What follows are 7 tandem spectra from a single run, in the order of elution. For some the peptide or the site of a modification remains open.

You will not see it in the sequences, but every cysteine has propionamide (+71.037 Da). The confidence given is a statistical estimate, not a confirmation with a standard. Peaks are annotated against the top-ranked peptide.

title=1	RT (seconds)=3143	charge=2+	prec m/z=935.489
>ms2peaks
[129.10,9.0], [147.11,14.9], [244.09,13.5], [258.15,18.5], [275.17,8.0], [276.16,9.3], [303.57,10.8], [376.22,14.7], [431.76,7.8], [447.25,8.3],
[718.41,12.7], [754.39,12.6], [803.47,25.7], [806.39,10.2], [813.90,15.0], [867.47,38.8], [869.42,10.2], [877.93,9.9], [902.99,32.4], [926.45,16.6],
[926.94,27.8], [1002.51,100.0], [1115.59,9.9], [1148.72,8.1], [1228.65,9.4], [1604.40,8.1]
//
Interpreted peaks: 1002.51 y9+, 867.47 b7+, 902.99 prec-CH4SO++, 803.47 b7-CH4SO+, 258.15 y2-H2O+, 147.11 y1+, 754.39 b6+, 806.39 y7+, 1115.59 y10+, 276.16 y2+, 129.10 y1-H2O+
Possible peptides:
- LKDHM(ox)LIPVSNSELEK picked at isotope +1 (85%)
Modifications: oxidation on M5
Explained intensity: 61%
Organism: Bos taurus
Measured neutral mass: 1868.963 Da (M+1 peak)

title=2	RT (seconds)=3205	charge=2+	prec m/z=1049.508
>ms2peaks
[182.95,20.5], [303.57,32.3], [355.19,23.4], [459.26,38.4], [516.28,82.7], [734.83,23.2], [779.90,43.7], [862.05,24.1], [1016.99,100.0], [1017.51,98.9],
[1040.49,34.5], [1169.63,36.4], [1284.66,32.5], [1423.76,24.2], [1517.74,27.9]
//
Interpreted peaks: 516.28 y6+, 779.90 y16++, 459.26 y5+, 1169.63 y13+, 1040.49 prec-NH3++, 1284.66 y14+, 1517.74 b14-CH4SO+, 734.83 b13++
Possible peptides:
- YIM(ox)DHHDIEIAGGLGPSAGK picked at isotope +1 (85%)
Modifications: oxidation on M3
Explained intensity: 50%
Organism: Bos taurus
Measured neutral mass: 2097.001 Da (M+1 peak)

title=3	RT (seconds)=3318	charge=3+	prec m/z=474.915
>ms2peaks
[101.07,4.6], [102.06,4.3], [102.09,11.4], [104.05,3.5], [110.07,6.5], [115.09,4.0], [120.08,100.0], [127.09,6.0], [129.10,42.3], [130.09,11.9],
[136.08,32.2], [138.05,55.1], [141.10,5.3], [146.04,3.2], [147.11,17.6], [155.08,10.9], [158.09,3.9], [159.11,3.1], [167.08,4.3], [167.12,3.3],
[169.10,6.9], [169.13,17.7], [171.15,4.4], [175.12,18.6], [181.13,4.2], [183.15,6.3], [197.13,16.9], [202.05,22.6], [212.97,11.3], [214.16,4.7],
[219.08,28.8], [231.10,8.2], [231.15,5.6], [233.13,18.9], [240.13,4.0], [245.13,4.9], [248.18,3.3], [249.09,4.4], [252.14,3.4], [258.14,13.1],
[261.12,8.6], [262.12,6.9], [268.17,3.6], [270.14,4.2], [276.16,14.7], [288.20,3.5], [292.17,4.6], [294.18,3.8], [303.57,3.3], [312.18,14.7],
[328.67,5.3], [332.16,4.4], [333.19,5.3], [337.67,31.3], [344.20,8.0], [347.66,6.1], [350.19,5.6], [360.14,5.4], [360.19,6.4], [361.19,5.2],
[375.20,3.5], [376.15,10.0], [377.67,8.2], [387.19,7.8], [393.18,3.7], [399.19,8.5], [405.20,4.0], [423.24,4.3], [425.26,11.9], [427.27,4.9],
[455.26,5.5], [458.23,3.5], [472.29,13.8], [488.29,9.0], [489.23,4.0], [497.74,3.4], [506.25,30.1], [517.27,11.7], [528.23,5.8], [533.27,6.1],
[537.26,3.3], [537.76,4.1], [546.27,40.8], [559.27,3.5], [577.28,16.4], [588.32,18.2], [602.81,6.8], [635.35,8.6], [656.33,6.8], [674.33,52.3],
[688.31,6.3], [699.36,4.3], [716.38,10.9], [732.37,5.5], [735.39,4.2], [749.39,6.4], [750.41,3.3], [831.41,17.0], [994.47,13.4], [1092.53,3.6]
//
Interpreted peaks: 120.08 imm F, 674.33 y6+, 129.10 y1-H2O+, 337.67 y6++, 506.25 y4+, 147.11 y1+, 577.28 y5+, 276.16 y2+, 258.14 y2-H2O+, 130.09 y1-NH3+, 488.29 b4+, 635.35 b5+, 399.19 int PATE, 387.19 y3-H2O+, 656.33 y6-H2O+, 749.39 b6+, 360.19 int FP(ox)V, 528.23 int PATEE, 732.37 b6-NH3+, 360.14 int TEE, 328.67 y6-H2O++, 361.19 int VFN, 102.06 imm E, 270.14 int PAT, 405.20 y3+, 559.27 y5-H2O+, 375.20 b6++, 252.14 int PAT-H2O, 248.18 a2+
Possible peptides:
- KFP(ox)VFNPATEEK (45%)
Measured neutral mass: 1421.723 Da

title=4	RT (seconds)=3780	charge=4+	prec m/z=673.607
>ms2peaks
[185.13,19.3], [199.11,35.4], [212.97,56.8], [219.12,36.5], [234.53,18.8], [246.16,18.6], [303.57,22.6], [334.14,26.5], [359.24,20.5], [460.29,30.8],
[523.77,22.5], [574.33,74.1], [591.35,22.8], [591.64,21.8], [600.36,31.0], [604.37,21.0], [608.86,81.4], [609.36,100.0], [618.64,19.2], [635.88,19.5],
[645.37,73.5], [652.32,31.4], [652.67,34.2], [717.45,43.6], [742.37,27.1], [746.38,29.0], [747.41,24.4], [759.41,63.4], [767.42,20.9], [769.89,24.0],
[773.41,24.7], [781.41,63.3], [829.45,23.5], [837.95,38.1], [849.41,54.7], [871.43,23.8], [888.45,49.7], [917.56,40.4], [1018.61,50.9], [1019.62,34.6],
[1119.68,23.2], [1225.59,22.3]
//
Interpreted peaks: 574.33 y5+, 645.37 y6+, 759.41 y7+, 781.41 b14++, 888.45 y8+, 837.95 b15++, 460.29 y4+, 871.43 y8-NH3+, 829.45 b15-NH3++, 359.24 y3+, 246.16 y2+
Possible peptides:
- AVLKIDNQCPSHLAIQENANTLAR picked at isotope +1 (90%)
Modifications: only the fixed ones
Explained intensity: 32%
Organism: Bos taurus
Measured neutral mass: 2690.399 Da (M+1 peak)

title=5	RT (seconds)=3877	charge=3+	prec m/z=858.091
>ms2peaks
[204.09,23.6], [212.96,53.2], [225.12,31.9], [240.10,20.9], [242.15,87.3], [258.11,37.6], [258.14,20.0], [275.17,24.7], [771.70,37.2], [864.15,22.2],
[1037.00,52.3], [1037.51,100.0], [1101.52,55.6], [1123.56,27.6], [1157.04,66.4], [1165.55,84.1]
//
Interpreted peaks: 242.15 b2+, 1165.55 y19++, 1157.04 y19-NH3++, 1101.52 y18++, 1037.00 y17++, 258.11 int QE, 225.12 b2-NH3+, 275.17 y2+, 240.10 int QE-H2O, 258.14 y2-NH3+
Possible peptides:
- LQQEGTENERIEELQEQLEQK picked at isotope +1 (60%)
Measured neutral mass: 2571.251 Da (M+1 peak)

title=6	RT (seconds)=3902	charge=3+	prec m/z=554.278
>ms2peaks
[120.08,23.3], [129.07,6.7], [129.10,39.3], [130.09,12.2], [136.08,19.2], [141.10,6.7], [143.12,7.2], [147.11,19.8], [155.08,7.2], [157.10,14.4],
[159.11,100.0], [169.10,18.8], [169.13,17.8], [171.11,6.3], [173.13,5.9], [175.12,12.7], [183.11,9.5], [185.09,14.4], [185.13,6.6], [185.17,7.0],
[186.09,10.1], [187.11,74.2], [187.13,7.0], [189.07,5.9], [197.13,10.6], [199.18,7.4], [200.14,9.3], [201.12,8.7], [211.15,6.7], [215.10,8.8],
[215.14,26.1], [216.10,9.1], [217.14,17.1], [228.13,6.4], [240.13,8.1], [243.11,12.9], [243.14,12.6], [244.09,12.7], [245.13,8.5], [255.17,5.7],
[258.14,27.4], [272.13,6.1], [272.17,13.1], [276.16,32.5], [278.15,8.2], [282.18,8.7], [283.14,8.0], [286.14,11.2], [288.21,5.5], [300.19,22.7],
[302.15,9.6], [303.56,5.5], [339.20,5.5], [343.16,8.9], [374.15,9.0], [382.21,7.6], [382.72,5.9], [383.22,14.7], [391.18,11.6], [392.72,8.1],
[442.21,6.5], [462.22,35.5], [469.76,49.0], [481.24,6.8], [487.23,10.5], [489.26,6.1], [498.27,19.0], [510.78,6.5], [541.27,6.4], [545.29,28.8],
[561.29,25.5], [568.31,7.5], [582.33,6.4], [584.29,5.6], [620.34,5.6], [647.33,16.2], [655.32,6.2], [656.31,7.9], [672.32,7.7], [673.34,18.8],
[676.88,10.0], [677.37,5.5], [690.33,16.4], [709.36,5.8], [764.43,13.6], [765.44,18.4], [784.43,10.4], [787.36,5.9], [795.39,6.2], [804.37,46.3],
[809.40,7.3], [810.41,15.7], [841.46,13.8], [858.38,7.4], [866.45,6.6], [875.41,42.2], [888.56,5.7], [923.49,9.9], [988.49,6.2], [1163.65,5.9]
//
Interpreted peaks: 159.11 a2+, 187.11 b2+, 804.37 y7+, 875.41 y8+, 129.10 y1-H2O+, 462.22 y4+, 276.16 y2+, 258.14 y2-H2O+, 561.29 y5+, 300.19 b3+, 147.11 y1+, 169.10 b2-H2O+, 673.34 b7+, 217.14 int LM-CO, 690.33 y6+, 243.11 int GAN, 244.09 int NE, 130.09 y1-NH3+, 391.18 y3+, 286.14 int VAD, 186.09 int AN, 302.15 int LMG, 200.14 int NI-CO, 216.10 int NE-CO, 374.15 y3-NH3+, 343.16 int NEV, 282.18 b3-H2O+, 245.13 int LM, 656.31 b7-NH3+, 672.32 y6-H2O+, 858.38 y8-NH3+, 143.12 int VA-CO, 129.07 int GA, 185.13 int IA, 228.13 int NI, 171.11 int VA, 988.49 y9+, 655.32 b7-H2O+, 189.07 int MG, 787.36 y7-NH3+
Possible peptides:
- SVLMGANIANEVADEK (99%)
Modifications: none
Explained intensity: 54%
Organism: Bos taurus
Measured neutral mass: 1659.812 Da

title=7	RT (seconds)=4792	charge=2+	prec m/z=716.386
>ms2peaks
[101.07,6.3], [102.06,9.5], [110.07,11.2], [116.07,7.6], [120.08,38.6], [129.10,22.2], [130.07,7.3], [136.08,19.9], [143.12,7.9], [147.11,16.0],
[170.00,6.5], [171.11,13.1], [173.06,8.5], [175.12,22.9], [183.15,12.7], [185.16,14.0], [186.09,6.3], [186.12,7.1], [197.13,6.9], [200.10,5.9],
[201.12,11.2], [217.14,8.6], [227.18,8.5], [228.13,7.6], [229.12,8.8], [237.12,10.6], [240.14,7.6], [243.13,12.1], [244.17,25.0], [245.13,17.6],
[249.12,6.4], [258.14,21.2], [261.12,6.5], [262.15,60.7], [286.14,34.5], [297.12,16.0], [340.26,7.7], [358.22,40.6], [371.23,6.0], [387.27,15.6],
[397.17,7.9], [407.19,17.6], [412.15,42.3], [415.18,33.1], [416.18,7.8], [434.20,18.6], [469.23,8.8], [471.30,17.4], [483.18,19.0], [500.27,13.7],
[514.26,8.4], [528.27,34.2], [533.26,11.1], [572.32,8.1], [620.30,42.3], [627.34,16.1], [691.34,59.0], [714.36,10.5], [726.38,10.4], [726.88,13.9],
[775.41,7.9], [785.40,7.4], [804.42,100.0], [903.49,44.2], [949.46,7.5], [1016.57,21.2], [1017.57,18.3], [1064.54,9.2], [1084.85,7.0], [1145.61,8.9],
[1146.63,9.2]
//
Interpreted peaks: 804.42 y8+, 262.15 y2+, 691.34 y7+, 903.49 y9+, 620.30 y6+, 286.14 b3+, 528.27 b5+, 415.18 b4+, 175.12 y1+, 258.14 a3+, 1016.57 y10+, 434.20 y4+, 627.34 b6+, 500.27 y10-NH3++, 171.11 int GI, 243.13 int IE, 533.26 y5+, 102.06 imm E, 1145.61 y11+, 173.06 b2+, 397.17 b4-H2O+, 143.12 int GI-CO, 416.18 y4-H2O+, 371.23 int VIAS
Possible peptides:
- DGIELVIASVGDSR picked at isotope +1 (90%)
Modifications: none
Explained intensity: 50%
Organism: Bos taurus
Measured neutral mass: 1430.757 Da (M+1 peak)

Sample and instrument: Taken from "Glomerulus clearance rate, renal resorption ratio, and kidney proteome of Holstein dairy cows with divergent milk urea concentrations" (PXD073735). Derived from Bos taurus. The study asks why Holstein dairy cows with high milk urea concentrations have lower renal clearance of urea, uric acid and creatinine. It compares renal clearance and the kidney cortex and medulla proteome of 9 high-milk-urea cows with 9 low-milk-urea cows kept on the same diet. Recorded for this sample: strain: German Holstein; material: kidney cortex and medulla; medium: total mixed ration, 15% crude protein. The sample was digested using trypsin. Measurements were performed with Q Exactive HF as the instrument.